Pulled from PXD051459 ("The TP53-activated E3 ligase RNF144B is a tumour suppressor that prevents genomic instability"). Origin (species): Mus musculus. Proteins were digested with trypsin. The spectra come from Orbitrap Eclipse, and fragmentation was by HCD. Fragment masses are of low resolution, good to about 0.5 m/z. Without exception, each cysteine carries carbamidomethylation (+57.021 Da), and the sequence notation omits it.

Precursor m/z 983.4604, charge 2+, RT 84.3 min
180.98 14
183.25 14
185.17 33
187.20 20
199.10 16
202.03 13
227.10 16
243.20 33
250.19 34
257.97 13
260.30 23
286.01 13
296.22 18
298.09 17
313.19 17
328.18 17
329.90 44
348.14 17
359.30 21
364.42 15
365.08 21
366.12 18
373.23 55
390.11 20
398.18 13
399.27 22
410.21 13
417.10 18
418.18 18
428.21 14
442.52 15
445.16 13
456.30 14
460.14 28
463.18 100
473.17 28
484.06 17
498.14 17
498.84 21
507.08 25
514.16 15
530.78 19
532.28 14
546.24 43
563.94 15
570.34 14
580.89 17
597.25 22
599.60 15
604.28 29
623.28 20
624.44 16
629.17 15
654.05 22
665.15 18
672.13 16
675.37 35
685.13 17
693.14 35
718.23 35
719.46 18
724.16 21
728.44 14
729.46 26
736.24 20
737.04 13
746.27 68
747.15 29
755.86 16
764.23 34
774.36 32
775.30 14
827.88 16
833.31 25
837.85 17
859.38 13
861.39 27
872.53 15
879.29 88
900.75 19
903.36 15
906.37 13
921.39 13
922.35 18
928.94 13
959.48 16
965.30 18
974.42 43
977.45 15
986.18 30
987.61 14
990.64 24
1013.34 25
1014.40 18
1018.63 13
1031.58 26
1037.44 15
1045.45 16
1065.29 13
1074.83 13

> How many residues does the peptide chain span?
18 residues long.

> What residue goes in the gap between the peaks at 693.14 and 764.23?
The spacing of 71.09 matches alanine (A), whose residue mass is 71.04.

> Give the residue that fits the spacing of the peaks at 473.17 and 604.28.
Taking the difference yields 131.11, in agreement with methionine (M), residue mass 131.04.

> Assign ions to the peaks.
185.17 [b2], 348.14 [b3], 359.30 [y3], 445.16 [b4-H2O], 463.18 [b4], 473.17 [y4], 546.24 [b5-H2O], 604.28 [y5], 693.14 [b6], 736.24 [a7], 746.27 [b7-H2O], 747.15 [b7-H2O iso1], 764.23 [b7], 774.36 [y7], 775.30 [y7 iso1], 879.29 [b8], 903.36 [y8], 974.42 [p-H2O++]

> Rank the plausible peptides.
  PSYDTEADPSEGLMNVLK | 0.99

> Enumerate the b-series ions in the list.
b2, b3, b4, b6, b7 and b8.

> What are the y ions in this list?
y3, y4, y5, y7 and y8.